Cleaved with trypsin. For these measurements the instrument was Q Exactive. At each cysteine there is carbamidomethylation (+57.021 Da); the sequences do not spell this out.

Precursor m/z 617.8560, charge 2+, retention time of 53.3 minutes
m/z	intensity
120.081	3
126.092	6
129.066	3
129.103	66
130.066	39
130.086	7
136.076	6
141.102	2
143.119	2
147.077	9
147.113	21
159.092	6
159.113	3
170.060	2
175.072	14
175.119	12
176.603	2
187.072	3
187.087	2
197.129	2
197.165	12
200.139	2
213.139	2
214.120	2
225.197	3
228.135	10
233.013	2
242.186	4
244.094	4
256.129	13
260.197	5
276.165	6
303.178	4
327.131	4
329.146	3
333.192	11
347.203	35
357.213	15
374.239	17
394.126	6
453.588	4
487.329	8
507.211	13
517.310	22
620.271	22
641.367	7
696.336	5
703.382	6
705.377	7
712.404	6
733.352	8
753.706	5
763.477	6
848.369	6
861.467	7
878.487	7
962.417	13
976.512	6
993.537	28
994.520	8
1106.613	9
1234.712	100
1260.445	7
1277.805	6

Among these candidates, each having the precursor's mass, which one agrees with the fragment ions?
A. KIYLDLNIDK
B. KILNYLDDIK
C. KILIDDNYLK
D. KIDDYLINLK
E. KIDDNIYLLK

KIDDYLINLK, listed as D. b and y ion matches: 4 for A, 5 for B, 5 for C, 11 for D and 8 for E.

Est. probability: 99%
Matched peaks:
y1-H2O	129.103
y1-NH3	130.086
Y immonium	136.076
y1	147.113
b2	242.186
y2	260.197
b3	357.213
y3	374.239
DDY internal	394.126
y4	487.329
IDDY internal	507.211
y6	763.477
b7	861.467
y7	878.487
y8-NH3	976.512
y8	993.537
y9	1106.613
p	1234.712